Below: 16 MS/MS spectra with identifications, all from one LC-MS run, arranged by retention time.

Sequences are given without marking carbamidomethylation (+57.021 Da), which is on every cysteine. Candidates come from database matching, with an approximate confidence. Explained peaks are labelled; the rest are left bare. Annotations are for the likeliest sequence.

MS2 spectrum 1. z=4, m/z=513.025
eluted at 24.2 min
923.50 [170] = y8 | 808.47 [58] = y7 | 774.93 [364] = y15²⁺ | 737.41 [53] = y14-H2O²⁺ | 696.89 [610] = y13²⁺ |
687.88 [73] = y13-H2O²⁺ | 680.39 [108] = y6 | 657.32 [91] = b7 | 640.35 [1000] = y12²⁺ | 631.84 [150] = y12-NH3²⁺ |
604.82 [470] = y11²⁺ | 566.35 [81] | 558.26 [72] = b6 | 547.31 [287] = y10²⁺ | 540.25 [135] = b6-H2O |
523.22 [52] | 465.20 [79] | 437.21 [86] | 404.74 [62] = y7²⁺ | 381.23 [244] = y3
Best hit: EGQSVGVIADGIDKNGKPHK, 99%
Mods: none
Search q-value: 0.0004
Stretches of unproven order: E1-V5, G11-I12, N15-K17, P18-K20

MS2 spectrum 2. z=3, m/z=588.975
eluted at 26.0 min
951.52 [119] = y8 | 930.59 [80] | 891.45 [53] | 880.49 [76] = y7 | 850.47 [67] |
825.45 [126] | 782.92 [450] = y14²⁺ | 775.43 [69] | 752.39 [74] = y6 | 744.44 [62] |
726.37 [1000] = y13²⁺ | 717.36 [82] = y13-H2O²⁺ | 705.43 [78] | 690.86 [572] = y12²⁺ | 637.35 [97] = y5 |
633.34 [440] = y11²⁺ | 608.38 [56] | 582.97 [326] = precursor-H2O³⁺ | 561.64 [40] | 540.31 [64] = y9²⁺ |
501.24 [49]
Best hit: EALADGEKAKDYVVEK, 99%
Mods: none
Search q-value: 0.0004
Stretches of unproven order: E1-A2, G6-E7, Y12-K16

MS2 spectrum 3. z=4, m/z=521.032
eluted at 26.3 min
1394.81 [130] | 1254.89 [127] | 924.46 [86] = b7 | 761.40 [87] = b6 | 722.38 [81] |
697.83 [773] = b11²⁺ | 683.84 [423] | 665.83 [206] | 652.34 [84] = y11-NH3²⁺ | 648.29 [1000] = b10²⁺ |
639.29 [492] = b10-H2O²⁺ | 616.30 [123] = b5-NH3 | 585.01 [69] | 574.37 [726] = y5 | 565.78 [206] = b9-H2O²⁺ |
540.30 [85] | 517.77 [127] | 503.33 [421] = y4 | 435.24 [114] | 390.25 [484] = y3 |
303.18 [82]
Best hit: YREAIQYHSM(+15.99)VLAISKR, 90%
Mods: oxidation on M10
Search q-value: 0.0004
Stretches of unproven order: Y1-Q6, H8-M10, S15-R17

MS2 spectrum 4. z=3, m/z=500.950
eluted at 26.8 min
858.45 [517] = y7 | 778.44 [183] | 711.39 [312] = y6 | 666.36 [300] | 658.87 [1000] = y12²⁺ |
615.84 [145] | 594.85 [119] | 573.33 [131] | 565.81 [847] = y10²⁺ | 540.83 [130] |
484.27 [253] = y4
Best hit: ALSVSGKFNLTHAR, 90%
Mods: none
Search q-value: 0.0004
Stretches of unproven order: A1-L2, S3-V4, S5-K7, N9-L10, T11-R14

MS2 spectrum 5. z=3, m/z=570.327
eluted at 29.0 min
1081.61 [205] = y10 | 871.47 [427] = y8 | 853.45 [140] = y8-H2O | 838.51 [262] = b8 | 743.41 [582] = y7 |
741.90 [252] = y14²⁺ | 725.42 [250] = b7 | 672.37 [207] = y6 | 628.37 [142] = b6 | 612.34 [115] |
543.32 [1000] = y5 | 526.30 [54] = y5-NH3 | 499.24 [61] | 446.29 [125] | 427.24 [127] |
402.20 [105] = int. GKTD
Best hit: LIGKTDPLQAEPGTIR, 90%
Mods: none
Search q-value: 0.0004
Stretches of unproven order: G3-D6, P12-R16

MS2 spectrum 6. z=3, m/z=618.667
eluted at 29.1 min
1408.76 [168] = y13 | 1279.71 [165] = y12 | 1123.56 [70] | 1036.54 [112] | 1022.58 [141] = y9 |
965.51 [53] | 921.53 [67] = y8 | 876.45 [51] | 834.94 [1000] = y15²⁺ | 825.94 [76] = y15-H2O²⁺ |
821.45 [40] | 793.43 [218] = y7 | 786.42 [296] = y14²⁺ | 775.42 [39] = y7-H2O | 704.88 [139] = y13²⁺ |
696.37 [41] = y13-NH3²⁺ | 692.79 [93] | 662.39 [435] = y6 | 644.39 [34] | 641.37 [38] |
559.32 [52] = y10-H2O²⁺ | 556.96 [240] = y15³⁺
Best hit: GKPYEGSITKMPFVATK, 99%
Mods: none
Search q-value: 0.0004
Stretches of unproven order: G1-K2, G6-I8, P12-K17

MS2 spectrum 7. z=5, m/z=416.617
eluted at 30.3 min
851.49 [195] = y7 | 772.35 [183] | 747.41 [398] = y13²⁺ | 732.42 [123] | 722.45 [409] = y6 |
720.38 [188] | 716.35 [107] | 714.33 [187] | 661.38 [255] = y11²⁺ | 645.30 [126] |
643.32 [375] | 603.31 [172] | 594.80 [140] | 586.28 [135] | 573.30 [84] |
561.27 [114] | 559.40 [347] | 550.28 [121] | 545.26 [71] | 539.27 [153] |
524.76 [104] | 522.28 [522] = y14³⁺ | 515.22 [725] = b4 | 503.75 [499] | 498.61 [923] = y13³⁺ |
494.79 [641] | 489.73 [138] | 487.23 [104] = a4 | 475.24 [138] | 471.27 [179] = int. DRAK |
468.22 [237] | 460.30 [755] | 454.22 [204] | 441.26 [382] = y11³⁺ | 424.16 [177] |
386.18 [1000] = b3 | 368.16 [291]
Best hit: THFEAGDDRAKEYVSLLK, 90%
Mods: none
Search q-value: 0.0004
Stretches of unproven order: T1-F3, G6-D7, D8-K11, Y13-K18

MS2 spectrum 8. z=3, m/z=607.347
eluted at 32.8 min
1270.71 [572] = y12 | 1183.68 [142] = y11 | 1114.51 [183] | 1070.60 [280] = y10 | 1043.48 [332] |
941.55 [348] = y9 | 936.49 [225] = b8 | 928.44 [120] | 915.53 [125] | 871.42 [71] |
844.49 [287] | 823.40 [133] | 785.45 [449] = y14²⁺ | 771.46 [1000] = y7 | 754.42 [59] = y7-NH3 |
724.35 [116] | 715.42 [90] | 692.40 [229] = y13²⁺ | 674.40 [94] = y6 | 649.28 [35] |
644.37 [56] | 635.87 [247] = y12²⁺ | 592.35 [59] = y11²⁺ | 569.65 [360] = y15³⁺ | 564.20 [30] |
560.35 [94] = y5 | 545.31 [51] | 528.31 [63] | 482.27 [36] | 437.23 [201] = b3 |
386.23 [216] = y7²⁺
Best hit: IHWISLEGLPNKGTVR, 99%
Mods: none
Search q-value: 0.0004
Stretches of unproven order: K12-R16

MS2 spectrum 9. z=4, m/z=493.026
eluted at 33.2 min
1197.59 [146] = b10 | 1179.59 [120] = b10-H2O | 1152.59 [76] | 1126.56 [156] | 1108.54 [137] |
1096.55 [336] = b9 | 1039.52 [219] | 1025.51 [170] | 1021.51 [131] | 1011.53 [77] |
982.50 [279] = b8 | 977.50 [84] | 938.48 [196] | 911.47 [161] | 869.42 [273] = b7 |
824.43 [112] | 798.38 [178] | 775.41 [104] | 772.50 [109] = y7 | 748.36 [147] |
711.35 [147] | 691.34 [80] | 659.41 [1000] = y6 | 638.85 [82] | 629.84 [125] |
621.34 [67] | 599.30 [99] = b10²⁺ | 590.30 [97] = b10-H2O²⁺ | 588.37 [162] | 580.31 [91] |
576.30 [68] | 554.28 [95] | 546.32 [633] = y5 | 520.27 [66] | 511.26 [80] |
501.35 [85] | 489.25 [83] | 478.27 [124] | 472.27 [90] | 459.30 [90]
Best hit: ASYLRYDLNTIISSKPK, 90%
Mods: none
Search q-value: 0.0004
Stretches of unproven order: A1-D7, S13-K17

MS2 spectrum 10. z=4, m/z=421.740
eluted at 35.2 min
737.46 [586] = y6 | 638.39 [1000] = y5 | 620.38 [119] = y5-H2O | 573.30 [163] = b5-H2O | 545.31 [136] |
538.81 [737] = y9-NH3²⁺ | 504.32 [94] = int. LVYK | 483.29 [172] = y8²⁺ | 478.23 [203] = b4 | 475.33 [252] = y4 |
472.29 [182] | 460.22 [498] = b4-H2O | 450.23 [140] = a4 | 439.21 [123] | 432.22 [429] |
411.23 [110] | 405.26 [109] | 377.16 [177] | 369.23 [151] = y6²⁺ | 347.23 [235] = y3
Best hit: EKGYLQDLVYKLSK, 90%
Mods: none
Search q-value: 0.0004
Stretches of unproven order: E1-Y4, L5-Q6, D7-L8, L12-K14

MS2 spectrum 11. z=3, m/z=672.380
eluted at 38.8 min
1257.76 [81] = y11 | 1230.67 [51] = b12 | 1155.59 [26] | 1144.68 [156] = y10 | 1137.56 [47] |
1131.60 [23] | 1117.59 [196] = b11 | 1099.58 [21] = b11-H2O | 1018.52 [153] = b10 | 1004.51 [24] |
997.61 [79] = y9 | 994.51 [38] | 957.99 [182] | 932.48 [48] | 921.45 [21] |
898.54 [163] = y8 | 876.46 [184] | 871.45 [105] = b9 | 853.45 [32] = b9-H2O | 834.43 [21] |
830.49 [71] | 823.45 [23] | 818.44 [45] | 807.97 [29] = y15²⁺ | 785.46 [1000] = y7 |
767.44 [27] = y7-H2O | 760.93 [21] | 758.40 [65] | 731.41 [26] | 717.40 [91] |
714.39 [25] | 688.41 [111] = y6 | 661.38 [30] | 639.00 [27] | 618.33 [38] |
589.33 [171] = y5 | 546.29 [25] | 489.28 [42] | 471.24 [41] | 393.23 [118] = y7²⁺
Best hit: TGEIGDGKIFVLPVSDVIR, 90%
Mods: none
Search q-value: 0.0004
Stretches of unproven order: T1-I4, G5-K8, S15-R19

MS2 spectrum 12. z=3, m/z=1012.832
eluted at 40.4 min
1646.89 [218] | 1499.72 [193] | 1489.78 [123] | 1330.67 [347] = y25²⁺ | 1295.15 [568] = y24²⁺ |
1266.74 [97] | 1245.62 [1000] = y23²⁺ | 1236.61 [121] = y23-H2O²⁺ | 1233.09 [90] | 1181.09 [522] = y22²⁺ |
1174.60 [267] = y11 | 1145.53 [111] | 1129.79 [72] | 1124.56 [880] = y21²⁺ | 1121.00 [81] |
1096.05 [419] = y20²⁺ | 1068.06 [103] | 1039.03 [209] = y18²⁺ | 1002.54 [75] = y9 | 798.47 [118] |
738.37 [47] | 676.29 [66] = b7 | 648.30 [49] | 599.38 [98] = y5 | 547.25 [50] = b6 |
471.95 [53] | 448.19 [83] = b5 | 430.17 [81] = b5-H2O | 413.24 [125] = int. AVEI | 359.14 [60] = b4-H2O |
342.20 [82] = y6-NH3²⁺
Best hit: SSMAAVEIGGGPWFGTWKGDTSNTPELLK, 90%
Mods: none
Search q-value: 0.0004
Stretches of unproven order: S1-A4, P12-K18, G19-D20, T21-T24, P25-K29

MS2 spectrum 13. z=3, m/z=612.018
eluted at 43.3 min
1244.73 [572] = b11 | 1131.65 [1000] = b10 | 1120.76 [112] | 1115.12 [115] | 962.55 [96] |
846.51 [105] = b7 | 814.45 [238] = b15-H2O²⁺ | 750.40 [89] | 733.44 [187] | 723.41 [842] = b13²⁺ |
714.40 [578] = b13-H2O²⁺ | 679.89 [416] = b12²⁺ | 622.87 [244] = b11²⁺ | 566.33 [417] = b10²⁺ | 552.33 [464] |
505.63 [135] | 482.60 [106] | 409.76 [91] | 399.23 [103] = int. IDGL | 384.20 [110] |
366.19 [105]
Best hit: AKLKEYIDGLLNSISVA, 90%
Mods: none
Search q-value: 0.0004
Stretches of unproven order: A1-I7, D8-L10, I14-A17

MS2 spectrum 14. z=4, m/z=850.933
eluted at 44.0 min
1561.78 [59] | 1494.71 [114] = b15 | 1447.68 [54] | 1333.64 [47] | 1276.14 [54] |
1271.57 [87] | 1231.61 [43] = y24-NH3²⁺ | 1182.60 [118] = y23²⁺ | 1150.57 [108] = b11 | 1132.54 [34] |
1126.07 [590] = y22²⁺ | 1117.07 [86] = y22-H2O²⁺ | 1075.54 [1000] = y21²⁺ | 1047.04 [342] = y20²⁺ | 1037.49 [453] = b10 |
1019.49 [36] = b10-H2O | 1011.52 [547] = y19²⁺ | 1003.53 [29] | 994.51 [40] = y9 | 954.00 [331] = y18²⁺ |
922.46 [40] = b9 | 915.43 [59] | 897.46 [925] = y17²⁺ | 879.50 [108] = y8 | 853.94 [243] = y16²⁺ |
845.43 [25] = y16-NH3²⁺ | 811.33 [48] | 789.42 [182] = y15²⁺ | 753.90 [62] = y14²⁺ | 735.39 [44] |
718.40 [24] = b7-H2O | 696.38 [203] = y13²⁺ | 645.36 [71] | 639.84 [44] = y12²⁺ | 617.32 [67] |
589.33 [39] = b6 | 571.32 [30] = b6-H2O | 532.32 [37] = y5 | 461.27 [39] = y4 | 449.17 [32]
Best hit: LLGASFFDADLTGADLSEADLRGADFSLANVTK, 99%
Mods: none
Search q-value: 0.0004
Stretches of unproven order: L1-F6, F7-A9, R22-A24, F26-L28, N30-K33

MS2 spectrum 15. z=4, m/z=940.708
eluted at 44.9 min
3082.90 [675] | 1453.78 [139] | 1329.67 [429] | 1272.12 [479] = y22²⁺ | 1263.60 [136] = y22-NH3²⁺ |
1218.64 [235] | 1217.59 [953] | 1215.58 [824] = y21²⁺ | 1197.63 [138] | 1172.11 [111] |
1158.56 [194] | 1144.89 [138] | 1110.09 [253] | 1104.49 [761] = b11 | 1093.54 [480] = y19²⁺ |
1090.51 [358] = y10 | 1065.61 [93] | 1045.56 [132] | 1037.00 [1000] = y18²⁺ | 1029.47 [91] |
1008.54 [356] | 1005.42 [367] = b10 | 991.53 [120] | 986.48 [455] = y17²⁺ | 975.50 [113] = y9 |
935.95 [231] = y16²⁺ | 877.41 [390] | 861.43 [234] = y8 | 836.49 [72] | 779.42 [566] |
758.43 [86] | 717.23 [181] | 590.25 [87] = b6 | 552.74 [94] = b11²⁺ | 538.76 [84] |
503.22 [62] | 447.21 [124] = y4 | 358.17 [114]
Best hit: SKDSGDGTEQVLLDELTTFNDYIKDNGPFINGEK, 90%
Mods: none
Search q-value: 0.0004
Stretches of unproven order: S1-D6, G7-Q10, D14-E15, F19-K24, G27-I30, N31-K34

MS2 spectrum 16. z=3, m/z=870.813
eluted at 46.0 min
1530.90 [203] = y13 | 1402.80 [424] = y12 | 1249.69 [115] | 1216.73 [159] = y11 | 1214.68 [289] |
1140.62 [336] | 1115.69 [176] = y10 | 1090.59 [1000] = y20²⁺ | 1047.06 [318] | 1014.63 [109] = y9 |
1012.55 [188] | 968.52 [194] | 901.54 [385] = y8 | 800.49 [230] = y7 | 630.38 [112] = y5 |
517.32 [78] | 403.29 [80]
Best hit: LAFVSSAGAFEKWTTLTGLLEQLK, 90%
Mods: none
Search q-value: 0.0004
Stretches of unproven order: L1-V4, S5-E11, G18-L19, L20-K24

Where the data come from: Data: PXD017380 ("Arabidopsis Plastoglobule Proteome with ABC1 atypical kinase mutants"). The sample was obtained from Arabidopsis thaliana. The sample: strain: Col-0; time: 2.5 weeks growth; medium: soil, 16 hour photoperiod. Proteins were proteolysed with trypsin. The mass spectrometer used for acquisition was Q Exactive.